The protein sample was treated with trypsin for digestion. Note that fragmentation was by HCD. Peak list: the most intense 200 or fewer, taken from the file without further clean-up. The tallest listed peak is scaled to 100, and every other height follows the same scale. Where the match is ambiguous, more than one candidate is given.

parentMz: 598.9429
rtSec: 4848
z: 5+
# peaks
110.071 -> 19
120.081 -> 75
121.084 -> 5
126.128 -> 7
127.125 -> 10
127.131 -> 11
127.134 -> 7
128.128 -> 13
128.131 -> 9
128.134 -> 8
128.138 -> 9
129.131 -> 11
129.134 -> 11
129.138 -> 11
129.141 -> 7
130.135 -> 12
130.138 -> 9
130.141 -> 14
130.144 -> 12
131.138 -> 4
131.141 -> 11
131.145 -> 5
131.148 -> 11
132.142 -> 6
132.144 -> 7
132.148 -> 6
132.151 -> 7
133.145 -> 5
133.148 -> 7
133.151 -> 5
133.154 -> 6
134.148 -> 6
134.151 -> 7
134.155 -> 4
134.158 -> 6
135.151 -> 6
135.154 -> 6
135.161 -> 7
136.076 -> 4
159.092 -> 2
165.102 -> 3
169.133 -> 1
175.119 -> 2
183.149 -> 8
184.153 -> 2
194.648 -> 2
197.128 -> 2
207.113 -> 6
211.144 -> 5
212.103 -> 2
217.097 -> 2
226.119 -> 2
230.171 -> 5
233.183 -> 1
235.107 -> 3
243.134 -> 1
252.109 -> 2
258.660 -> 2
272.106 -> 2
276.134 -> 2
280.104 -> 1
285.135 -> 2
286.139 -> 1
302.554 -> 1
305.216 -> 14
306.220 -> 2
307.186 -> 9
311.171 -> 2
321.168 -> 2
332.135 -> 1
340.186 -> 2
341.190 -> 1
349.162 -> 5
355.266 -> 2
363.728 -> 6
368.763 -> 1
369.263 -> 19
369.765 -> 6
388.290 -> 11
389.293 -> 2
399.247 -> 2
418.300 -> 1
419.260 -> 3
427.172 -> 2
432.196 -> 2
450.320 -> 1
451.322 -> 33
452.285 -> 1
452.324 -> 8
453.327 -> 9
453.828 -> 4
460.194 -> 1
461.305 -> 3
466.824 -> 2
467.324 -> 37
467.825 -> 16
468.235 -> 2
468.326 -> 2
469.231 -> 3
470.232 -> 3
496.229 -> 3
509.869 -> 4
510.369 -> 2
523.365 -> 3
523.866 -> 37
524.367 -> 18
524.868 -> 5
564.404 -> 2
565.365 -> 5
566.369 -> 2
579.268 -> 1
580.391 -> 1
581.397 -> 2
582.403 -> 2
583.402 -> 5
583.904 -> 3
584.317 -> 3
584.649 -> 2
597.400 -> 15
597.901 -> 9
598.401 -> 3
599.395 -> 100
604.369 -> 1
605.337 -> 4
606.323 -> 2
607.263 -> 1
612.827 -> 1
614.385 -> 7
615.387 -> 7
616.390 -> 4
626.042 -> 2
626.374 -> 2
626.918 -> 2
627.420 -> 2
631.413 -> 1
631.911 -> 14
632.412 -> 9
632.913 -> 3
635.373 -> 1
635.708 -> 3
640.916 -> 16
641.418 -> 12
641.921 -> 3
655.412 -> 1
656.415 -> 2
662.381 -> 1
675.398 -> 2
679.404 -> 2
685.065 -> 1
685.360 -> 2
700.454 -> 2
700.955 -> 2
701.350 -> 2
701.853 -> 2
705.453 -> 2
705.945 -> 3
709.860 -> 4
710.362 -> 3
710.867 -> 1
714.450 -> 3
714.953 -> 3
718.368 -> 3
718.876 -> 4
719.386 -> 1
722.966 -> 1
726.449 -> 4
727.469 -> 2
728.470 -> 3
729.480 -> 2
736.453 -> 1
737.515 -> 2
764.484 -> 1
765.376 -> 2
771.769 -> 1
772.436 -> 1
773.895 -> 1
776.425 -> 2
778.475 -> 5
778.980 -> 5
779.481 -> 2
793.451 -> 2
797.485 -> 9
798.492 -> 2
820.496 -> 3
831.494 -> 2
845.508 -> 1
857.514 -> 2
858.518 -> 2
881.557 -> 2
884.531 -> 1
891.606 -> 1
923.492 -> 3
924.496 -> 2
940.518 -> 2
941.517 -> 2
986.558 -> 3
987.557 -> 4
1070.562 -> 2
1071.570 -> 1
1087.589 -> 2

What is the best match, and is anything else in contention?
  [+304.2071]-K[+304.2071]PVLFSFQPNHFFNNNK[+304.2071] | 0.99

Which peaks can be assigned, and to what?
[(451.322, "y1"), (565.365, "y2"), (679.404, "y3"), (793.451, "y4"), (940.518, "y5"), (1087.589, "y6"), (612.827, "y7++"), (718.368, "y9++"), (737.515, "b1"), (369.263, "b1++"), (467.324, "b3++"), (523.866, "b4++"), (640.916, "b6++"), (714.450, "b7++"), (778.475, "b8++"), (635.373, "b11+++"), (662.381, "y3-NH3"), (776.425, "y4-NH3"), (923.492, "y5-NH3"), (1070.562, "y6-NH3"), (709.860, "y9-NH3++"), (773.895, "y10-NH3++"), (631.911, "b6-H2O++"), (169.133, "internal-PV-CO"), (197.128, "internal-PV"), (207.113, "internal-FS-CO"), (212.103, "internal-PN"), (217.097, "internal-FS-H2O"), (226.119, "internal-QP"), (235.107, "internal-FS"), (252.109, "internal-NH"), (276.134, "internal-FQ"), (285.135, "internal-HF"), (349.162, "internal-PNH"), (496.229, "internal-PNHF"), (110.071, "immonium H"), (120.081, "immonium F"), (305.216, "intact tag"), (126.128, "reporter ion"), (127.125, "reporter ion"), (127.131, "reporter ion"), (127.134, "reporter ion"), (128.128, "reporter ion"), (128.131, "reporter ion"), (128.134, "reporter ion"), (128.138, "reporter ion"), (129.131, "reporter ion"), (129.134, "reporter ion"), (129.138, "reporter ion"), (129.141, "reporter ion"), (130.135, "reporter ion"), (130.138, "reporter ion"), (130.141, "reporter ion"), (130.144, "reporter ion"), (131.138, "reporter ion"), (131.141, "reporter ion"), (131.145, "reporter ion"), (131.148, "reporter ion"), (132.142, "reporter ion"), (132.144, "reporter ion"), (132.148, "reporter ion"), (132.151, "reporter ion"), (133.145, "reporter ion"), (133.148, "reporter ion"), (133.151, "reporter ion"), (133.154, "reporter ion"), (134.148, "reporter ion"), (134.151, "reporter ion"), (134.155, "reporter ion"), (134.158, "reporter ion"), (135.151, "reporter ion"), (135.154, "reporter ion"), (135.161, "reporter ion"), (121.084, "immonium F M+1"), (306.220, "intact tag M+1"), (369.765, "b1++ M+1"), (452.324, "y1 M+1"), (467.825, "b3++ M+1"), (468.326, "b3++ M+2"), (524.367, "b4++ M+1"), (524.868, "b4++ M+2"), (566.369, "y2 M+1"), (632.412, "b6-H2O++ M+1"), (632.913, "b6-H2O++ M+2"), (641.418, "b6++ M+1"), (641.921, "b6++ M+2"), (710.362, "y9-NH3++ M+1"), (710.867, "y9-NH3++ M+2"), (714.953, "b7++ M+1"), (718.876, "y9++ M+1"), (778.980, "b8++ M+1"), (779.481, "b8++ M+2"), (924.496, "y5-NH3 M+1"), (941.517, "y5 M+1"), (1071.570, "y6-NH3 M+1")]

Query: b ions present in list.
b1, b3, b4, b6, b7, b8 and b11.

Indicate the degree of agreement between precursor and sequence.
+1.1 ppm, based on a calculated m/z of 598.9422.

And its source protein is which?
Intermembrane lipid transfer protein VPS13A (VPS13A, Q96RL7), residues 2242 to 2258.